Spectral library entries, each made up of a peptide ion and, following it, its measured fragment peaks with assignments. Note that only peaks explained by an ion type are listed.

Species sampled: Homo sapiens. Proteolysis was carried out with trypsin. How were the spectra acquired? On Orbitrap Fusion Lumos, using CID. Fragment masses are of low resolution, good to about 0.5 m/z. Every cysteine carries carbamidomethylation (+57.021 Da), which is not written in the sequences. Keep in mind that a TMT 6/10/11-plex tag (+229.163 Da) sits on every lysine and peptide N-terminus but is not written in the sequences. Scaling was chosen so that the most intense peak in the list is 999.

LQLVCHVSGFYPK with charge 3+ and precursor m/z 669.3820
376.33 138 y1
473.39 873 y2
474.39 230 y2 isotope
491.09 999 b6^2
540.61 928 b7^2
582.56 77 y8^2
584.12 569 b8^2
612.68 410 b9^2
636.48 297 y3
663.71 76 p-H2O^3
683.51 129 b4
685.81 158 b10^2
767.78 884 b11^2
768.50 142 y11^2
783.44 100 y4
840.55 184 y5
843.55 252 b5
927.56 601 y6
Confidence: 0.99

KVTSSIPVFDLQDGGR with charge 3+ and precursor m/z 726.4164
289.18 127 y3
394.25 65 b3^2
437.76 123 b4^2
472.33 166 b5-H2O^2
481.33 754 b5^2
528.92 238 b6-H2O^2
537.95 999 b6^2
552.37 257 y10^2
586.40 64 b7^2
635.92 180 b8^2
645.39 401 y6
709.35 68 b9^2
760.45 99 y7
767.07 480 b10^2
907.47 314 y8
908.38 52 y8 isotope
945.19 328 b13^2
961.64 116 b5
1006.54 87 y9
1046.75 49 a6
1056.72 74 b6-H2O
1074.76 348 b6
1103.56 978 y10
1104.60 178 y10 isotope
Confidence: 0.99